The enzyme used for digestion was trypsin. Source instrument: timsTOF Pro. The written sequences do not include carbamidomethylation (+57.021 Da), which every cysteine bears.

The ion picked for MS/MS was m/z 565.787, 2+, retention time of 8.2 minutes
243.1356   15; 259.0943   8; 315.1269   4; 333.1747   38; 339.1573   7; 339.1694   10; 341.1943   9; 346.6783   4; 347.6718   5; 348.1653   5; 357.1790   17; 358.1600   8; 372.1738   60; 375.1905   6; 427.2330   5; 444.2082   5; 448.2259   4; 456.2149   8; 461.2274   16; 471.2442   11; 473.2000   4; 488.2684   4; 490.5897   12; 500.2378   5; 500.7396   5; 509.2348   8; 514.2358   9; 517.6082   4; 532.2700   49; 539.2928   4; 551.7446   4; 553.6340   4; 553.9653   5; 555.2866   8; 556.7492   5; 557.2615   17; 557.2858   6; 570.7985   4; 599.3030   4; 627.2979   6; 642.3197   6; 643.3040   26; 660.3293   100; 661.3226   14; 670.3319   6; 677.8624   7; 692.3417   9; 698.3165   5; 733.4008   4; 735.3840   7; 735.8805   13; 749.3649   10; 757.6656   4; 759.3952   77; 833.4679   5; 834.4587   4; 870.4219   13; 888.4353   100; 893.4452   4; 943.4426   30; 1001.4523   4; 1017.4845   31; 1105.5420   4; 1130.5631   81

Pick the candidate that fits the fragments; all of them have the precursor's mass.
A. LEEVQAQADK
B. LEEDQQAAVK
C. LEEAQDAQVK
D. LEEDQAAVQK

Candidate A, LEEVQAQADK. b and y ions matched in the spectrum: 12 for A, 5 for B, 5 for C and 5 for D.

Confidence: 0.99
Assigned peaks: 243.1356 is b2, 315.1269 is internal QAD, 333.1747 is y3, 358.1600 is internal EEV, 372.1738 is b3, 444.2082 is y4-NH3, 461.2274 is y4, 471.2442 is b4, 500.2378 is y9-H2O(2+), 500.7396 is y9-NH3(2+), 509.2348 is y9(2+), 532.2700 is y5, 557.2615 is prec-NH3(2+), 599.3030 is b5, 642.3197 is y6-H2O, 643.3040 is y6-NH3, 660.3293 is y6, 670.3319 is b6, 759.3952 is y7, 870.4219 is y8-H2O, 888.4353 is y8, 1017.4845 is y9, 1130.5631 is prec